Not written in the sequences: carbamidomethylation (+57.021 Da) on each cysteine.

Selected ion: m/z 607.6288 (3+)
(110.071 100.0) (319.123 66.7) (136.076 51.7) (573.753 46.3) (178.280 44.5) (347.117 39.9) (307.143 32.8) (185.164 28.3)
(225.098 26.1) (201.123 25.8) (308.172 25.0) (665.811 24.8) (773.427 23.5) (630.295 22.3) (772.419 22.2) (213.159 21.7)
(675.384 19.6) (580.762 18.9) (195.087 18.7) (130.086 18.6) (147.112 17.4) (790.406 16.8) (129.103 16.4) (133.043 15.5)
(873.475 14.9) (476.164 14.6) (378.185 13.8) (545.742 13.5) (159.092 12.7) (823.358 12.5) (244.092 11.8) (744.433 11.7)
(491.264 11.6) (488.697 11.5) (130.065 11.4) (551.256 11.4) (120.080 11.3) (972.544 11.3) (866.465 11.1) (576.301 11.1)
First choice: LGHWEEAAHDLALACK (confident, 99%)
Theoretical neutral mass: 1819.8676 Da
Mass error: -1.6 ppm
Matched intensity: 42%
Bonds covered: 8 of 15
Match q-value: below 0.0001
Precursor neutral mass: 1819.865 Da
Cleavage: one end was not made by the enzyme
Order not shown by the fragments: L1-H3, W4-H9
Ions assigned: 110.071 immonium H; 129.103 y1-H2O; 130.086 y1-NH3; 133.043 immonium C(cam); 147.112 y1; 159.092 immonium W; 307.143 y2; 308.172 b3; 378.185 y3; 491.264 y4; 573.753 b10(2+); 630.295 b11(2+); 665.811 b12(2+); 675.384 y6; 790.406 y7

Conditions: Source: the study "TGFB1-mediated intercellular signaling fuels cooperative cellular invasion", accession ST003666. The biological source of the sample is Homo sapiens. Recorded for this sample: material: conditioned medium; strain: leader subpopulation. The protease used was trypsin. Mass spectrometer: Thermo Orbitrap Fusion Lumos Tribrid. Fragmentation method: HCD.